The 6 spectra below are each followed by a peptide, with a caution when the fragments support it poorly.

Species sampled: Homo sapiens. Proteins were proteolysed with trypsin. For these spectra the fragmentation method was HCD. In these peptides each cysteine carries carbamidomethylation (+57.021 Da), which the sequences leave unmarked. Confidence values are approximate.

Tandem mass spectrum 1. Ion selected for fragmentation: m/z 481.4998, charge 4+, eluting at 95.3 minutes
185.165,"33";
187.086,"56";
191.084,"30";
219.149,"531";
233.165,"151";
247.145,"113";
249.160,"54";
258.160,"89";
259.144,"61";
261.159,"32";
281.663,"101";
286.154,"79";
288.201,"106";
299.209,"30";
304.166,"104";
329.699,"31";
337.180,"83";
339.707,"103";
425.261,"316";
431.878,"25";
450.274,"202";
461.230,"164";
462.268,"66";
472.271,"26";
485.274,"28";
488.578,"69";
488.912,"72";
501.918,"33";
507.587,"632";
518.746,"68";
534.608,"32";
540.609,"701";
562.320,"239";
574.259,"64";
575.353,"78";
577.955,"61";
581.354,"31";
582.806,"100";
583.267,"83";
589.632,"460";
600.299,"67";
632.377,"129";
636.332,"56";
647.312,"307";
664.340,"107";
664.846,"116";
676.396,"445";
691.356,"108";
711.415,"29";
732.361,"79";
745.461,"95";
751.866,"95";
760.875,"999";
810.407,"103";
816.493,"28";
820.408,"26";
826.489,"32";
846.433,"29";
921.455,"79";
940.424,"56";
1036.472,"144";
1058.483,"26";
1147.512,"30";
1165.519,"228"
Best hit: (carb)-IFVGGIKEDTEEHHLR
Conf.: 0.50
Other contenders: (carb)-LFVGGIKEDTEEHHLR, probability 0.50
Peak labels for the leading candidate: 288.201 y(2), 425.261 y(3), 562.320 y(4), 281.663 y(4)²⁺, 691.356 y(5), 820.408 y(6), 921.455 y(7), 461.230 y(7)²⁺, 1036.472 y(8), 518.746 y(8)²⁺, 1165.519 y(9), 583.267 y(9)²⁺, 647.312 y(10)²⁺, 431.878 y(10)³⁺, 732.361 y(12)²⁺, 488.578 y(12)³⁺, 760.875 y(13)²⁺, 507.587 y(13)³⁺, 810.407 y(14)²⁺, 540.609 y(14)³⁺, 589.632 y(15)³⁺, 304.166 b(2), 337.180 y(5)-H2O²⁺, 1147.512 y(9)-H2O, 574.259 y(9)-H2O²⁺, 751.866 y(13)-H2O²⁺, 286.154 b(2)-H2O, 219.149 internal FV-CO, 247.145 internal FV, 299.209 internal GIK, 488.912 y(12)³⁺+i

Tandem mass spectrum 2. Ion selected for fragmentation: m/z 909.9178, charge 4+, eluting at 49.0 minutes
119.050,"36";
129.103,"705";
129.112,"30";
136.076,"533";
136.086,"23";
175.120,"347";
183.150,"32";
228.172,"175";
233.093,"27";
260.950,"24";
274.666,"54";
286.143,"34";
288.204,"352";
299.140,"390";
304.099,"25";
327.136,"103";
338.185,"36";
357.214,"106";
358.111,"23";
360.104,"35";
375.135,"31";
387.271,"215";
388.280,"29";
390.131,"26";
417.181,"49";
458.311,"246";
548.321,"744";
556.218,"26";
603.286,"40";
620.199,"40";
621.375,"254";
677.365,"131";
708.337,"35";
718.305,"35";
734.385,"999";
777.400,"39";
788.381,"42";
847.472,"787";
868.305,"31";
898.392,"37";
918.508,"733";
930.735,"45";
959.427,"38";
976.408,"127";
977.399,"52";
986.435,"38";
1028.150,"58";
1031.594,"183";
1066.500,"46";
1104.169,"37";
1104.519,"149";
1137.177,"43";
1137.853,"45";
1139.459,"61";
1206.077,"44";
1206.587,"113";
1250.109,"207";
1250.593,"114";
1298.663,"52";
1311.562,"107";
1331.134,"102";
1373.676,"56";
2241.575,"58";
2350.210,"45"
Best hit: FEYLSYCLKVKEM(ox)DDEEYSCIALGEPLYR
Conf.: 0.90
Peak labels: 175.120 y(1), 338.185 y(2), 548.321 y(4), 274.666 y(4)²⁺, 677.365 y(5), 734.385 y(6), 847.472 y(7), 918.508 y(8), 1031.594 y(9), 1066.500 y(26)³⁺, 930.735 b(22)³⁺, 228.172 internal KV, 357.214 internal VKE, 360.104 internal DDE, 136.076 imm Y

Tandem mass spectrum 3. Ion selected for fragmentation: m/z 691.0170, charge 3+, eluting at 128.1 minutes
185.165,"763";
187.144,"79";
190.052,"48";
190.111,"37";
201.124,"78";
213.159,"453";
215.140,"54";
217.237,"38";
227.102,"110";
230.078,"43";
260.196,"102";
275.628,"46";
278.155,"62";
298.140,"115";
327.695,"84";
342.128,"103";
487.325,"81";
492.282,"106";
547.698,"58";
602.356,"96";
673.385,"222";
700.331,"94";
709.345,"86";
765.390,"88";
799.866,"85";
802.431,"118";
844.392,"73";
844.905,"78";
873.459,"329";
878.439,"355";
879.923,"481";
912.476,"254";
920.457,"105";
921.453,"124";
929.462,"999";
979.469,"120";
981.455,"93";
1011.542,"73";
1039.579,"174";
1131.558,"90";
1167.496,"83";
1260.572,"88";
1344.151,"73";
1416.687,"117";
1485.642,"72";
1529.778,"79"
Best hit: LVVADREEVEQEADNILK at M+1
Conf.: 0.90
Peak labels: 260.196 y(2), 187.144 y(3)²⁺, 487.325 y(4), 602.356 y(5), 673.385 y(6), 802.431 y(7), 1416.687 y(12), 879.923 y(15)²⁺, 929.462 y(16)²⁺, 213.159 b(2), 327.695 b(6)²⁺, 912.476 b(8), 1011.542 b(9), 700.331 y(12)-NH3²⁺, 920.457 y(16)-H2O²⁺, 185.165 a(2), 230.078 internal DN

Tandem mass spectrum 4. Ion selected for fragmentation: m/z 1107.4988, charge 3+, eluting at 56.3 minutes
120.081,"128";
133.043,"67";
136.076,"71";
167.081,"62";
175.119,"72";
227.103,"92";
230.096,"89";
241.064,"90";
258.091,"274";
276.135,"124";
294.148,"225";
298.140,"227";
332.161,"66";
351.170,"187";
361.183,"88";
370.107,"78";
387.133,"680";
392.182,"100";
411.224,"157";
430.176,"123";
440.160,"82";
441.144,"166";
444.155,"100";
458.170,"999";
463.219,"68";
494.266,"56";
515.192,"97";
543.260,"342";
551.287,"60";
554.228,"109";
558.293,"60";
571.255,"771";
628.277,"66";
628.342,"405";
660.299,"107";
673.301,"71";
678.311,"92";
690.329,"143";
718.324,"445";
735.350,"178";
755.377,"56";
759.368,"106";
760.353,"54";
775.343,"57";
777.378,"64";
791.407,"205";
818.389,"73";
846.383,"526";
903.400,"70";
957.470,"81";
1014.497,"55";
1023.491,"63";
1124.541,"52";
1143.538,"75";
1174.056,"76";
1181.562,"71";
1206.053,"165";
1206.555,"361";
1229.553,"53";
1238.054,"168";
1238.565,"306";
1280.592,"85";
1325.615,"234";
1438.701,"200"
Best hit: CPEALFQPCFLGMESCGIHETTFNSIM(ox)K
Conf.: 0.90
Peak labels: 294.148 y(2), 494.266 y(4), 755.377 y(6), 957.470 y(8), 1238.054 y(21)²⁺, 258.091 b(2), 387.133 b(3), 458.170 b(4), 571.255 b(5), 718.324 b(6), 846.383 b(7), 1206.555 y(10)-NH3, 1206.053 y(21)-CH4SO²⁺, 440.160 b(4)-H2O, 133.043 a(1), 230.096 a(2), 430.176 a(4), 543.260 a(5), 690.329 a(6), 818.389 a(7), 227.103 internal PE, 276.135 internal FQ, 298.140 internal PEA, 411.224 internal PEAL, 558.293 internal PEALF, 120.081 imm F, 1238.565 y(21)²⁺+i

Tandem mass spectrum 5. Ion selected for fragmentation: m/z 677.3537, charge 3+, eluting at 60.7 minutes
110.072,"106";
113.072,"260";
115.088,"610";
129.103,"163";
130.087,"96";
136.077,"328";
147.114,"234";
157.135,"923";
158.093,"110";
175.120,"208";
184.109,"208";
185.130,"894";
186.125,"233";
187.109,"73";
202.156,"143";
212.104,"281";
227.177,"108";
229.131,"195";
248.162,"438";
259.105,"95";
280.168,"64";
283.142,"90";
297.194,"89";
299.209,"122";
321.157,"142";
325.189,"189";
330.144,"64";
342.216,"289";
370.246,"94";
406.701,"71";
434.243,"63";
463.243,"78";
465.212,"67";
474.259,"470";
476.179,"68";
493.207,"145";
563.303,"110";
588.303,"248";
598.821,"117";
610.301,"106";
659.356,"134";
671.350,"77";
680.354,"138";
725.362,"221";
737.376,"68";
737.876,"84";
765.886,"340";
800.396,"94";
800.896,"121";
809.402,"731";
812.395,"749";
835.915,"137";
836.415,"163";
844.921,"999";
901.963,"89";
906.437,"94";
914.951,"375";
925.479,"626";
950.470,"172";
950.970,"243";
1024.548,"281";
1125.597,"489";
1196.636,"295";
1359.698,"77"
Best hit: LAR(cit)ASGNYATVISHNPETK
Conf.: 0.99
Peak labels: 147.114 y(1), 248.162 y(2), 474.259 y(4), 588.303 y(5), 725.362 y(6), 812.395 y(7), 406.701 y(7)²⁺, 925.479 y(8), 463.243 y(8)²⁺, 1024.548 y(9), 1125.597 y(10), 563.303 y(10)²⁺, 1196.636 y(11), 598.821 y(11)²⁺, 1359.698 y(12), 680.354 y(12)²⁺, 737.376 y(13)²⁺, 765.886 y(14)²⁺, 809.402 y(15)²⁺, 844.921 y(16)²⁺, 185.130 b(2), 342.216 b(3), 671.350 b(7), 129.103 y(1)-H2O, 130.087 y(1)-NH3, 800.396 y(15)-H2O²⁺, 800.896 y(15)-NH3²⁺, 835.915 y(16)-H2O²⁺, 836.415 y(16)-NH3²⁺, 914.951 y(17)-NH3²⁺, 950.470 y(18)-NH3²⁺, 325.189 b(3)-NH3, 157.135 a(2), 184.109 internal NP-CO, 212.104 internal NP, 229.131 internal AR(cit), 259.105 internal SGN, 330.144 internal ASGN, 110.072 imm H, 136.077 imm Y, 737.876 y(13)²⁺+i, 950.970 y(18)-NH3²⁺+i

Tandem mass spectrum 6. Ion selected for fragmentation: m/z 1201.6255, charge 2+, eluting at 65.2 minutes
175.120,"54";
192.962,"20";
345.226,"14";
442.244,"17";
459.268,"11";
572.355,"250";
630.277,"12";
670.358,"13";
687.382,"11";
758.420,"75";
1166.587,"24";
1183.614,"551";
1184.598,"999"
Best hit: LKYEN(deam)ELALRQGVEADINGLR
Conf.: 0.40
Other contenders: LKYENELALRQ(deam)GVEADINGLR, probability 0.25; LKYENELALRQGVEADINGLR at M+1, probability 0.25
Peak labels for the leading candidate: 175.120 y(1), 345.226 y(3), 459.268 y(4), 572.355 y(5), 687.382 y(6), 758.420 y(7), 442.244 y(4)-NH3, 670.358 y(6)-NH3